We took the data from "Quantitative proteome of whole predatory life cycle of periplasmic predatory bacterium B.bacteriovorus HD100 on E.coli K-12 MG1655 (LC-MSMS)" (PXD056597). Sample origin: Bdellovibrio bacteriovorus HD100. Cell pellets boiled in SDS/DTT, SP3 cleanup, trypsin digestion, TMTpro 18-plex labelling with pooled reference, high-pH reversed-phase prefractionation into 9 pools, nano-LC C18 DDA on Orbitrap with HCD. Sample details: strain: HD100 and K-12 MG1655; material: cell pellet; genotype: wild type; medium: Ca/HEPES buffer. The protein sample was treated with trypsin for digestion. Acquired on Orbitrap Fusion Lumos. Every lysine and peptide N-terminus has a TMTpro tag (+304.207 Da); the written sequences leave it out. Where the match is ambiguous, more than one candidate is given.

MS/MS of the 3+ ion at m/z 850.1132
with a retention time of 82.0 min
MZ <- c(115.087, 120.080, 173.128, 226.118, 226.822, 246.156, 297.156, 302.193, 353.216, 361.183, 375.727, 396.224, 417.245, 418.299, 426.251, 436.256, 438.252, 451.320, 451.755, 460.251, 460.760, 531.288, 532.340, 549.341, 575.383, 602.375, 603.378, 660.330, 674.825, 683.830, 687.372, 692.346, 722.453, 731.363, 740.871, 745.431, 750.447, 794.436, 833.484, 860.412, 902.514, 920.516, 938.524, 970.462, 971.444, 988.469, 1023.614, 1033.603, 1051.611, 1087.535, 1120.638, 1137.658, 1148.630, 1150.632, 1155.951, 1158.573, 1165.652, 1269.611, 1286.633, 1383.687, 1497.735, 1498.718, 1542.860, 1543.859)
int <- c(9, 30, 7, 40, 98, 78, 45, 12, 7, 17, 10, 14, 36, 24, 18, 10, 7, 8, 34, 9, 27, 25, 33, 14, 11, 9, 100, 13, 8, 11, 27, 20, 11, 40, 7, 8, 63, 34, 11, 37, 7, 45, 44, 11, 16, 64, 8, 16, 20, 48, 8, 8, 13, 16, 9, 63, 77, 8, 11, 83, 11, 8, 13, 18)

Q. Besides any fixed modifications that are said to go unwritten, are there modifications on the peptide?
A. No, nothing to report.

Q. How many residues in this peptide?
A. Residue count: 21.

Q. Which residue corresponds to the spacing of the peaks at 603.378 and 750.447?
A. The spacing of 147.069 matches phenylalanine (F), whose residue mass is 147.068.

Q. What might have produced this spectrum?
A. LNAFTSLNPQAVQEAEAVDAR
Certainty: 99%

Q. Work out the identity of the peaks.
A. 603.38 (b3), 1383.69 (y13), 246.16 (y2), 1165.65 (b8), 988.47 (y9), 1158.57 (y11), 750.45 (b4), 1087.54 (y10), 920.52 (b6-H2O), 297.16 (int PQA), 938.52 (b6), 226.12 (int PQ), 731.36 (y7), 860.41 (y8), 532.34 (b2), 120.08 (Imm-F), 531.29 (y5), 418.30 (b1), 1051.61 (b7), 692.35 (y13++), 1543.86 (b12-H2O iso1), 361.18 (y3), 971.44 (y9-NH3), 1033.60 (b7-H2O), 396.22 (int PQAV), 660.33 (y6), 1542.86 (b12-H2O), 1148.63 (b8-NH3), 1286.63 (y12), 970.46 (y9-H2O), 722.45 (a4), 1497.74 (y14), 575.38 (a3), 683.83 (y13-NH3++), 833.48 (b5-H2O), 460.25 (y4), 1137.66 (a8), 1023.61 (a7), 1269.61 (y12-NH3)

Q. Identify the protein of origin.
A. Glutamyl-tRNA(Gln) amidotransferase subunit A (gatA, Q6MRL7), residues 40 to 60.

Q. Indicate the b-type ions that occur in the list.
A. b1, b2, b3, b4, b6, b7 and b8.

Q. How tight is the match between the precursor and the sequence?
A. Theoretical m/z 850.1157; mass error -3.0 ppm.